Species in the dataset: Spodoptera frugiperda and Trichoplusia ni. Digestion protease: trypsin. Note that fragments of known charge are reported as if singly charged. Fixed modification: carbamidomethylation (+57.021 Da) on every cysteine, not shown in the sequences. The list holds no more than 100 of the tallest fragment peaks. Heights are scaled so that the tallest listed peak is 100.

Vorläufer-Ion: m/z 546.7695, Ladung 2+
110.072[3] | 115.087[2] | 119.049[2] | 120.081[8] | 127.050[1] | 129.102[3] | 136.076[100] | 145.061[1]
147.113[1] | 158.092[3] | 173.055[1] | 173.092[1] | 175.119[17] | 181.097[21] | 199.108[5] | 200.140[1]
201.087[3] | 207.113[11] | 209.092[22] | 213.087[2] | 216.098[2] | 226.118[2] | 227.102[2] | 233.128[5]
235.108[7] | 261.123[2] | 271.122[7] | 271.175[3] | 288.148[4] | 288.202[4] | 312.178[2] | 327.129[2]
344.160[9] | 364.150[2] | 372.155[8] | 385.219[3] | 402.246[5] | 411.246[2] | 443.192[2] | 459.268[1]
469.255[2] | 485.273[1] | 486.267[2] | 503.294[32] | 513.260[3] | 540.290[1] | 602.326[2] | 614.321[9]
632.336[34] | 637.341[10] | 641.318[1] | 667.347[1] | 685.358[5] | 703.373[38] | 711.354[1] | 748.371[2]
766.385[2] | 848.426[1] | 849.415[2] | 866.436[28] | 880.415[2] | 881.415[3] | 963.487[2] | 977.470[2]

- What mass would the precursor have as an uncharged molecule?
  1091.524 Da. Working: subtract the proton mass 1.00728 from the m/z, then multiply by 2.

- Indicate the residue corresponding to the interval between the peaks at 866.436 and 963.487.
  The two peaks differ by 97.051; this matches proline (P), residue mass 97.053.

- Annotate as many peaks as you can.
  {"175.119": "y1", "288.202": "y2", "402.246": "y3", "503.294": "y4", "632.336": "y5", "703.373": "y6", "866.436": "y7", "963.487": "y8", "227.102": "b2", "158.092": "y1-17", "271.175": "y2-17", "385.219": "y3-17", "486.267": "y4-17", "614.321": "y5-18", "685.358": "y6-18", "848.426": "y7-18", "849.415": "y7-17", "209.092": "b2-18", "372.155": "b3-18", "443.192": "b4-18", "199.108": "a2", "173.092": "internal AE-28", "201.087": "internal AE", "207.113": "internal YA-28", "216.098": "internal TN", "233.128": "internal PY-28", "235.108": "internal YA", "261.123": "internal PY", "364.150": "internal YAE", "136.076": "Y immonium"}

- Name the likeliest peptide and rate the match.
  - EPYAETNLR (99%)